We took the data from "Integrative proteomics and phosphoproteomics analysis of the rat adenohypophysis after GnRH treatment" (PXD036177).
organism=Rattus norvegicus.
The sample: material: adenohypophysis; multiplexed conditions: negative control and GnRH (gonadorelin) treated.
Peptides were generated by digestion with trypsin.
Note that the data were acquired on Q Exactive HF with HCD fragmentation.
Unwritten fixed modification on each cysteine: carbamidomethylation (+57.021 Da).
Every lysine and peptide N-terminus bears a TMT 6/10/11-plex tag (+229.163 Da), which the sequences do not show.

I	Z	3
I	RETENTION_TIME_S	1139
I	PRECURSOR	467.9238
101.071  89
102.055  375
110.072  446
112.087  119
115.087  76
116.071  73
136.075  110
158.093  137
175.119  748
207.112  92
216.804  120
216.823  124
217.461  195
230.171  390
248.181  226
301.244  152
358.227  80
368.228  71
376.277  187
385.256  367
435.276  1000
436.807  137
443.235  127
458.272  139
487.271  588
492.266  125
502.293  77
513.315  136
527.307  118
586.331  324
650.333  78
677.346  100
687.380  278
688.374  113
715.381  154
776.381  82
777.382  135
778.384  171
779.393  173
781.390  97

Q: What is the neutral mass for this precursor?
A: Subtract 1.00728 from the m/z and multiply the result by 3: 1400.750 Da.

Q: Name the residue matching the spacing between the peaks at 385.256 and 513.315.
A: Gap: 128.059 | Match: glutamine (Q) | Residue mass: 128.059

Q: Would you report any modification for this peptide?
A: No, none to report.

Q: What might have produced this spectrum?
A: GAEVESSQPLR (near certain)

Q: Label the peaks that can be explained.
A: 175.12 (y_1); 385.26 (y_3); 513.32 (y_4); 687.38 (y_6); 358.23 (b_2); 487.27 (b_3); 586.33 (b_4); 715.38 (b_5); 158.09 (y_1-NH3); 368.23 (y_3-NH3); 101.07 (Imm-Q); 102.06 (Imm-E); 112.09 (Imm-R-NH3); 230.17 (cleaved tag)

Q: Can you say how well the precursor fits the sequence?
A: The deviation from the calculated m/z of 467.9227 is +2.4 ppm.

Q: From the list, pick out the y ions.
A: y1, y3, y4 and y6.